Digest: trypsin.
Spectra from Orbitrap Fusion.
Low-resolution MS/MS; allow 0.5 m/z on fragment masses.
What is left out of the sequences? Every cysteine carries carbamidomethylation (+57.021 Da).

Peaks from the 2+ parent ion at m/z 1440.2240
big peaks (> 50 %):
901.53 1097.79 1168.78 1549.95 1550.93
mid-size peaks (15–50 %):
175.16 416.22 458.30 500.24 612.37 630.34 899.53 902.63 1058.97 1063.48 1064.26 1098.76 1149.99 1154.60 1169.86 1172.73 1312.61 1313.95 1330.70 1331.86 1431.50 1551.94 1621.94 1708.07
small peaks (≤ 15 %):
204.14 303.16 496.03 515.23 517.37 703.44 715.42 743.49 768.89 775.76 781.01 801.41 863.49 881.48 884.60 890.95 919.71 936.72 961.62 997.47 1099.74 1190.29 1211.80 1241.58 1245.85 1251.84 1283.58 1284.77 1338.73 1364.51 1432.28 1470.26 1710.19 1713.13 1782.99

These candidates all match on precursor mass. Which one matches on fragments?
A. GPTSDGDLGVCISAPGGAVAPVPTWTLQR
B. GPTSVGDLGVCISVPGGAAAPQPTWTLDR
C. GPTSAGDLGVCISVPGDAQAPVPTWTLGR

A fits best. b and y ions matched in the spectrum: 23 for A, 3 for B and 4 for C.

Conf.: confident
Peaks accounted for:
175.16	y1
303.16	y2
416.22	y3
458.30	b5
515.23	b6
517.37	y4
612.37	b7-H2O
630.34	b7
703.44	y5
715.42	a8
743.49	b8
775.76	y15++
881.48	b10-H2O
884.60	y7-NH3
899.53	b10
901.53	y7
902.63	y7 isotope
1097.79	y9
1098.76	y9 isotope
1154.60	b12-H2O
1168.78	y10
1169.86	y10 isotope
1172.73	b12
1211.80	y24++
1241.58	b13-H2O
1330.70	b14
1331.86	b14 isotope
1338.73	y12
1431.50	p-H2O++
1549.95	y15
1550.93	y15 isotope
1708.07	y17
1782.99	b20